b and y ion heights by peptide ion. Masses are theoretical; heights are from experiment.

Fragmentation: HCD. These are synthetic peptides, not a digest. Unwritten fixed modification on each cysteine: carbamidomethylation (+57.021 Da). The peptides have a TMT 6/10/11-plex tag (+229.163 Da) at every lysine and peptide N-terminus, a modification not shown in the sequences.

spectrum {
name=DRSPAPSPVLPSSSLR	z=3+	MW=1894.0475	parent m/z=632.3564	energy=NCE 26
mz 175.119 | height 22 | assignment y1
mz 251.153 | height 3 | assignment b2^2
mz 288.203 | height 1 | assignment y2
mz 294.669 | height 12 | assignment b3^2
mz 323.680 | height 18 | assignment y6^2
mz 345.197 | height 3 | assignment b1
mz 378.714 | height 21 | assignment b5^2
mz 380.222 | height 6 | assignment y7^2
mz 427.240 | height 9 | assignment b6^2
mz 470.756 | height 41 | assignment b7^2
mz 478.282 | height 26 | assignment y9^2
mz 519.282 | height 3 | assignment b8^2
mz 549.299 | height 6 | assignment y5
mz 568.817 | height 43 | assignment b9^2
mz 570.325 | height 10 | assignment y11^2
mz 625.359 | height 100 | assignment b10^2
mz 646.352 | height 82 | assignment y6
mz 673.885 | height 3 | assignment b11^2
mz 717.401 | height 7 | assignment b12^2
mz 756.420 | height 7 | assignment b5
mz 759.436 | height 21 | assignment y7
mz 760.917 | height 6 | assignment b13^2
mz 775.936 | height 4 | assignment y15^2
mz 804.433 | height 16 | assignment b14^2
mz 858.504 | height 6 | assignment y8
mz 860.975 | height 18 | assignment b15^2
mz 940.505 | height 10 | assignment b7
mz 955.557 | height 24 | assignment y9
mz 1042.589 | height 7 | assignment y10
mz 1136.626 | height 4 | assignment b9
mz 1139.642 | height 9 | assignment y11
mz 1249.710 | height 4 | assignment b10
mz 1307.732 | height 4 | assignment y13
}

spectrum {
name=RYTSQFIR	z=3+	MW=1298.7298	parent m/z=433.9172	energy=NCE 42
mz 175.119 | height 100 | assignment y1
mz 193.639 | height 20 | assignment b1^2
mz 218.139 | height 3 | assignment y3^2
mz 282.169 | height 9 | assignment y4^2
mz 288.203 | height 23 | assignment y2
mz 386.271 | height 11 | assignment b1
mz 433.240 | height 36 | assignment b5^2
mz 435.271 | height 41 | assignment y3
mz 563.330 | height 18 | assignment y4
mz 650.362 | height 25 | assignment y5
mz 737.414 | height 9 | assignment b4
mz 751.410 | height 9 | assignment y6
mz 865.473 | height 15 | assignment b5
mz 914.473 | height 13 | assignment y7
}

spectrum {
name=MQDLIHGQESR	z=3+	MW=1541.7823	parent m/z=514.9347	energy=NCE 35
mz 175.119 | height 9 | assignment y1
mz 262.151 | height 32 | assignment y2
mz 357.170 | height 88 | assignment y6^2
mz 361.211 | height 7 | assignment b1
mz 391.194 | height 4 | assignment y3
mz 413.712 | height 4 | assignment y7^2
mz 470.254 | height 7 | assignment y8^2
mz 484.265 | height 8 | assignment b6^2
mz 489.269 | height 10 | assignment b2
mz 512.776 | height 5 | assignment b7^2
mz 519.252 | height 10 | assignment y4
mz 527.767 | height 1 | assignment y9^2
mz 576.274 | height 98 | assignment y5
mz 576.805 | height 4 | assignment b8^2
mz 591.797 | height 2 | assignment y10^2
mz 604.296 | height 100 | assignment b3
mz 641.327 | height 6 | assignment b9^2
mz 684.843 | height 1 | assignment b10^2
mz 713.333 | height 67 | assignment y6
mz 717.380 | height 78 | assignment b4
mz 826.417 | height 8 | assignment y7
mz 830.464 | height 46 | assignment b5
}

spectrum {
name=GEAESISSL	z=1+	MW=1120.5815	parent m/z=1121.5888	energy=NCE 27
mz 287.192 | height 4 | assignment b1
mz 416.234 | height 27 | assignment b2
mz 487.271 | height 19 | assignment b3
mz 616.314 | height 59 | assignment b4
mz 703.346 | height 66 | assignment b5
mz 816.430 | height 100 | assignment b6
mz 903.462 | height 67 | assignment b7
mz 990.494 | height 40 | assignment b8
}

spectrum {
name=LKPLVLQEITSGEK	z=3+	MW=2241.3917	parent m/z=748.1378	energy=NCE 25
mz 625.934 | height 50 | assignment b7^2
mz 649.372 | height 50 | assignment y4
mz 690.455 | height 100 | assignment b8^2
mz 746.997 | height 100 | assignment b9^2
mz 750.419 | height 100 | assignment y5
mz 797.521 | height 100 | assignment b10^2
}

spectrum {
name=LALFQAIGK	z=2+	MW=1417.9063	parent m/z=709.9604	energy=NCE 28
mz 343.254 | height 75 | assignment b1
mz 376.276 | height 22 | assignment y1
mz 414.291 | height 69 | assignment b2
mz 433.297 | height 100 | assignment y2
mz 527.375 | height 69 | assignment b3
mz 546.381 | height 41 | assignment y3
mz 617.418 | height 46 | assignment y4
mz 674.444 | height 35 | assignment b4
mz 745.477 | height 32 | assignment y5
mz 802.502 | height 20 | assignment b5
mz 873.540 | height 20 | assignment b6
mz 892.545 | height 28 | assignment y6
mz 986.624 | height 20 | assignment b7
mz 1005.629 | height 15 | assignment y7
mz 1043.645 | height 4 | assignment b8
mz 1076.667 | height 20 | assignment y8
}

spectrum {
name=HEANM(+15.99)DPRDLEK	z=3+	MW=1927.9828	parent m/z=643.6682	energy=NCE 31
mz 367.229 | height 1 | assignment b1
mz 493.795 | height 100 | assignment y6^2
mz 496.272 | height 1 | assignment b2
mz 733.429 | height 1 | assignment y4
mz 943.414 | height 25 | assignment b6
}

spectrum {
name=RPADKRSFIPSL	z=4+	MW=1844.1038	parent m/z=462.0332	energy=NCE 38
mz 132.102 | height 46 | assignment y1
mz 193.639 | height 28 | assignment b1^2
mz 219.134 | height 18 | assignment y2
mz 316.187 | height 37 | assignment y3
mz 335.198 | height 31 | assignment b4^2
mz 386.271 | height 12 | assignment b1
mz 394.921 | height 6 | assignment b6^3
mz 423.931 | height 9 | assignment b7^3
mz 472.954 | height 100 | assignment b8^3
mz 510.649 | height 69 | assignment b9^3
mz 543.000 | height 18 | assignment b10^3
mz 572.010 | height 28 | assignment b11^3
mz 588.869 | height 12 | assignment y8^2
mz 669.388 | height 36 | assignment b4
mz 708.927 | height 6 | assignment b8^2
mz 730.427 | height 7 | assignment y11^2
mz 765.469 | height 7 | assignment b9^2
}

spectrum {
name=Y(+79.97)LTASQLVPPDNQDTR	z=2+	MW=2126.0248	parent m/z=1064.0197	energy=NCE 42
mz 175.119 | height 23 | assignment y1
mz 276.167 | height 100 | assignment y2
mz 391.194 | height 4 | assignment y3
mz 473.200 | height 56 | assignment b1
mz 519.252 | height 3 | assignment y4
mz 586.284 | height 21 | assignment b2
mz 633.295 | height 50 | assignment y5
mz 687.332 | height 18 | assignment b3
mz 748.322 | height 8 | assignment y6
mz 758.369 | height 15 | assignment b4
mz 845.401 | height 16 | assignment b5
mz 942.428 | height 43 | assignment y8
mz 973.459 | height 21 | assignment b6
mz 1041.496 | height 6 | assignment y9
mz 1086.543 | height 10 | assignment b7
mz 1154.580 | height 3 | assignment y10
mz 1185.612 | height 2 | assignment b8
mz 1369.671 | height 2 | assignment y12
mz 1440.708 | height 2 | assignment y13
mz 1541.755 | height 1 | assignment y14
mz 1654.839 | height 2 | assignment y15
}

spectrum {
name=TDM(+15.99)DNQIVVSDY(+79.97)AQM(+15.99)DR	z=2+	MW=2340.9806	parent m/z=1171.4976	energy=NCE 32
mz 175.119 | height 83 | assignment y1
mz 290.146 | height 13 | assignment y2
mz 331.218 | height 23 | assignment b1
mz 437.181 | height 8 | assignment y3
mz 446.245 | height 100 | assignment b2
mz 565.240 | height 4 | assignment y4
mz 593.280 | height 6 | assignment b3
mz 636.277 | height 5 | assignment y5
mz 708.307 | height 43 | assignment b4
mz 822.350 | height 7 | assignment b5
mz 879.307 | height 25 | assignment y6
mz 950.409 | height 20 | assignment b6
mz 994.334 | height 4 | assignment y7
mz 1063.493 | height 22 | assignment b7
mz 1081.366 | height 22 | assignment y8
mz 1162.561 | height 22 | assignment b8
mz 1180.434 | height 14 | assignment y9
mz 1261.630 | height 13 | assignment b9
mz 1279.502 | height 11 | assignment y10
mz 1463.689 | height 6 | assignment b11
mz 1634.688 | height 4 | assignment y13
}

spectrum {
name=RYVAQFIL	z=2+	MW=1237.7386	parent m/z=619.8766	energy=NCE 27
mz 132.102 | height 2 | assignment y1
mz 245.186 | height 7 | assignment y2
mz 360.224 | height 2 | assignment b4^2
mz 392.254 | height 1 | assignment y3
mz 424.253 | height 10 | assignment b5^2
mz 497.787 | height 50 | assignment b6^2
mz 554.329 | height 100 | assignment b7^2
mz 648.403 | height 2 | assignment b3
mz 719.440 | height 2 | assignment b4
mz 847.499 | height 5 | assignment b5
mz 994.567 | height 9 | assignment b6
mz 1107.651 | height 2 | assignment b7
}